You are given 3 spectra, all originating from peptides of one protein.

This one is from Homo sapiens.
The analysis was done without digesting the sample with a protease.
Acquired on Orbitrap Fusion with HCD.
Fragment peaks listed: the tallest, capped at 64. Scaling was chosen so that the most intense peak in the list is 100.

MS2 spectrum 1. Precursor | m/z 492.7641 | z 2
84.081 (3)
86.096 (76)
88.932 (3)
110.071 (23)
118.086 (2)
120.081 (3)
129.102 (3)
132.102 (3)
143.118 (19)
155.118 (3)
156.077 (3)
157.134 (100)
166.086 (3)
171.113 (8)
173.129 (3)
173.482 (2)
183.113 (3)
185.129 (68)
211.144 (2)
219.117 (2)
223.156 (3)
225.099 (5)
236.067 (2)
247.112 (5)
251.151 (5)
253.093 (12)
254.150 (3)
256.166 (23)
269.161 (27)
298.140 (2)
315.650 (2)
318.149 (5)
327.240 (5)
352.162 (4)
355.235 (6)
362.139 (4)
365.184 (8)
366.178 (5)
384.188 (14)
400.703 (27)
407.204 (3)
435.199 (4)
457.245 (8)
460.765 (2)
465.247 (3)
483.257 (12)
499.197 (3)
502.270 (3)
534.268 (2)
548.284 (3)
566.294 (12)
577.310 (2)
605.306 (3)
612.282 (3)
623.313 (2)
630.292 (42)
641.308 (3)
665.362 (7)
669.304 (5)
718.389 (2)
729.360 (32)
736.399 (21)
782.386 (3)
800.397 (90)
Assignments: y1 at 132.102, y2 at 269.161, y3 at 384.188, y4 at 483.257, y5 at 630.292, y5++ at 315.650, y6 at 729.360, y6++ at 365.184, y7 at 800.397, y7++ at 400.703, y8++ at 457.245, b2 at 185.129, b3 at 256.166, b4 at 355.235, b5 at 502.270, y2-H2O at 251.151, y3-H2O at 366.178, y4-H2O at 465.247, y5-CH4SO at 566.294, y5-H2O at 612.282, y6-CH4SO at 665.362, y7-CH4SO at 736.399, y7-H2O at 782.386, a2 at 157.134, a4 at 327.240, prec-CH4SO++ at 460.765, int AV-CO at 143.118, int AV at 171.113, int VM[Oxidation]-CO at 219.117, int DH-CO at 225.099, int VM[Oxidation] at 247.112, int DH at 253.093, int AVM[Oxidation] at 318.149, int VDH at 352.162, int M[Oxidation]VD at 362.139, int M[Oxidation]VDH at 499.197, imm. L/I at 86.096, imm. H at 110.071
Ranking: {"ALAVM[Oxidation]VDHL": "near certain"}

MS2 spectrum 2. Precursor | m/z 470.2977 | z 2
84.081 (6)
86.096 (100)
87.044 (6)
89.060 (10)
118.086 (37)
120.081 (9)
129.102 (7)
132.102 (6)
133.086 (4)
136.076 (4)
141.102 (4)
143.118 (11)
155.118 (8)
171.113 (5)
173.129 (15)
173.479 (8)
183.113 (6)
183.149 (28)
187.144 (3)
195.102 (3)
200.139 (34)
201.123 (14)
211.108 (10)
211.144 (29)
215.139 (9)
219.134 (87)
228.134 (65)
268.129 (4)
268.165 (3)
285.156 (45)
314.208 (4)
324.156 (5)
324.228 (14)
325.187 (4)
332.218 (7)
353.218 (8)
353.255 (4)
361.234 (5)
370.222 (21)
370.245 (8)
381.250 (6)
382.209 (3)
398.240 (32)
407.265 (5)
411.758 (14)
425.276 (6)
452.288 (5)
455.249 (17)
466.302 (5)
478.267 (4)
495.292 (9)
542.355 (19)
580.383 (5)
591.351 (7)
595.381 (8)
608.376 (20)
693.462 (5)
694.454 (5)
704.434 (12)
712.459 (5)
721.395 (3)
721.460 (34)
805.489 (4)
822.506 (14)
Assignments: y1 at 118.086, y2 at 219.134, y3 at 332.218, y5 at 542.355, y7 at 712.459, b2 at 228.134, b3 at 285.156, b4 at 398.240, b5 at 495.292, b6 at 608.376, b7 at 721.460, b8 at 822.506, y2-H2O at 201.123, y3-H2O at 314.208, y7-H2O at 694.454, b2-NH3 at 211.108, b3-NH3 at 268.129, b5-NH3 at 478.267, b6-NH3 at 591.351, b7-NH3 at 704.434, b8-NH3 at 805.489, a2 at 200.139, a4 at 370.245, a6 at 580.383, a7 at 693.462, int LG-CO at 143.118, int LG at 171.113, int IP-CO at 183.149, int IT-CO at 187.144, int IP at 211.144, int IT at 215.139, int GIP at 268.165, int IPI at 324.228, int LGIP at 381.250, int PIIT at 425.276, imm. L/I at 86.096
Ranking: {"NLGIPIITV": "near certain"}

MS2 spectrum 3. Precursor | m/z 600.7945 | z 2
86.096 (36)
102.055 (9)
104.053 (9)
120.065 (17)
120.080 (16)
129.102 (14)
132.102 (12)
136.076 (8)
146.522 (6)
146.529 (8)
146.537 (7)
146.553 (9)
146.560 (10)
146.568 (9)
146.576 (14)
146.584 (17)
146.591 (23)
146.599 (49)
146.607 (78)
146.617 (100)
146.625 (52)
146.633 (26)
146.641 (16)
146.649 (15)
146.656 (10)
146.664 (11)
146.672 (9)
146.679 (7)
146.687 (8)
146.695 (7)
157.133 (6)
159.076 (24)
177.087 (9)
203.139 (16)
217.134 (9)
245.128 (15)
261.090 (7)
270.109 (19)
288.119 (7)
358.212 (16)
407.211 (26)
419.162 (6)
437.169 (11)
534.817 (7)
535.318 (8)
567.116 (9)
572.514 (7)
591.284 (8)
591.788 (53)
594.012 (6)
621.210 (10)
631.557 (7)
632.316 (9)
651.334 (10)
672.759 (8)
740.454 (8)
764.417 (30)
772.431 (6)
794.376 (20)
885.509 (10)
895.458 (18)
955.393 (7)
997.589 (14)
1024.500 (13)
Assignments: y1 at 120.065, y2 at 177.087, y4 at 437.169, y7 at 794.376, b3 at 407.211, b5 at 651.334, b6 at 764.417, b7 at 895.458, b8 at 1024.500, y1-H2O at 102.055, y2-H2O at 159.076, y3-H2O at 288.119, y4-H2O at 419.162, prec-H2O++ at 591.788, int PFI at 358.212, imm. L/I at 86.096, imm. M at 104.053, imm. F at 120.080
Ranking: {"KMFPFIMEGT": "near certain"}

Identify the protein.
Cytoskeleton-associated protein 5 (CKAP5, Q14008).